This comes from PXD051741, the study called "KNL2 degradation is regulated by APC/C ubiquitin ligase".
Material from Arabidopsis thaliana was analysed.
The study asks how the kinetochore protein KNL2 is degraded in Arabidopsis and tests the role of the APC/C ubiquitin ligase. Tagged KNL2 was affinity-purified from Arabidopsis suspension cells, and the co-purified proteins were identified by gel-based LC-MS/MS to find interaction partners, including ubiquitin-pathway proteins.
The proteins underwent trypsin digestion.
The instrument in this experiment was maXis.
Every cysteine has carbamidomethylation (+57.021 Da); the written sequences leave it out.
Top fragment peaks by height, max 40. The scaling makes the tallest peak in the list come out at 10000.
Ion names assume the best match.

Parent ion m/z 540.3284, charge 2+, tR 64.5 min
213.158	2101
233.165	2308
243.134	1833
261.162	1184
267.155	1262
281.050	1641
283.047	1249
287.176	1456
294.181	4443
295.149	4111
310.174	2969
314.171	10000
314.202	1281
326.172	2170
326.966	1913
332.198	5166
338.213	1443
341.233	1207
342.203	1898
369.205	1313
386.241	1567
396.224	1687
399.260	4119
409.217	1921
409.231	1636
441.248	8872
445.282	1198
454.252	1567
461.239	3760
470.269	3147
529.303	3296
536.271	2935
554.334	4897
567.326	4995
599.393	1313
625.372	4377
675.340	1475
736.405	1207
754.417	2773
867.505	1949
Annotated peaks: internal LEA (314.17), y3 (441.25), internal ALF (332.20), y4 (554.33), y2 (294.18), y5 (625.37), internal EALF (461.24), y6 (754.42), b2 (213.16), y7 (867.51), internal VLE (342.20), y6-H2O (736.41)
Sequence: LVLEALFFK
Confidence in the match: near certain, 99%
Calculated mass: 1078.6427 Da | Precursor error: -0.4 ppm | Cleavages seen: 6 of 8 | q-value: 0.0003 | Neutral mass: 1078.642 Da